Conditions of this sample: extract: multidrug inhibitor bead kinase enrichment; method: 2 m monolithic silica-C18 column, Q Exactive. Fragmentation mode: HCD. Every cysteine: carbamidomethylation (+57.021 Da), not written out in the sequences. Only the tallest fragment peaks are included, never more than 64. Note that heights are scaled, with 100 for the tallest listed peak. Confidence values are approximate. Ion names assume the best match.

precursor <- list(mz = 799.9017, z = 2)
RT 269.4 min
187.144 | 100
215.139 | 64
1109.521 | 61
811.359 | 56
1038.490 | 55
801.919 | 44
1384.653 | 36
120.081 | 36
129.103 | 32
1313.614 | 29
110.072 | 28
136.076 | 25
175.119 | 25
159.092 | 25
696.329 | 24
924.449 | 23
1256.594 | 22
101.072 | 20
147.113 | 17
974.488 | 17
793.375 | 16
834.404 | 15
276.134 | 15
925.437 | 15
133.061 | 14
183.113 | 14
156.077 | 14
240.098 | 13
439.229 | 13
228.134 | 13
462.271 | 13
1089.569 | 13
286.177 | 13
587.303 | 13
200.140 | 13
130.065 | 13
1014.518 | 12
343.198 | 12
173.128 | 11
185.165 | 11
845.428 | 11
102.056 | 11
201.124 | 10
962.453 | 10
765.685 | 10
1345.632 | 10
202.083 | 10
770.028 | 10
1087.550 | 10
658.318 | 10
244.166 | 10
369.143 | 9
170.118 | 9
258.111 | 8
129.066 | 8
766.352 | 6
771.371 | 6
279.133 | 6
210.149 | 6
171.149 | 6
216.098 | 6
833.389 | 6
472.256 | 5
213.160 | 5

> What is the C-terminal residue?
Arginine, i.e. R.

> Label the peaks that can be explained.
175.119: y1
439.229: y3
696.329: y5
811.359: y6
924.449: y7
1038.490: y8
1109.521: y9
1256.594: y10
1313.614: y11
1384.653: y12
215.139: b2
286.177: b3
343.198: b4
472.256: b5-H2O
658.318: b7-NH3
187.144: a2
129.066: internal AG
200.140: internal NI-CO
228.134: internal NI
240.098: internal QE-H2O
258.111: internal QE
276.134: internal AGF
101.072: Imm-Q
102.056: Imm-E
120.081: Imm-F
136.076: Imm-Y

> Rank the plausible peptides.
1. TLAGFANIDQETYR, 90%

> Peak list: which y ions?
y1, y3, y5, y6, y7, y8, y9, y10, y11 and y12.

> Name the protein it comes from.
Protein-tyrosine kinase 2-beta (PTK2B, Q14289), residues 253 to 266.

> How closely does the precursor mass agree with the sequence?
The deviation from the calculated m/z of 799.8941 is +9.5 ppm.

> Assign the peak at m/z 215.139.
At m/z 215.139: b2, corresponding to the first 2 residues (TL), charge 1+.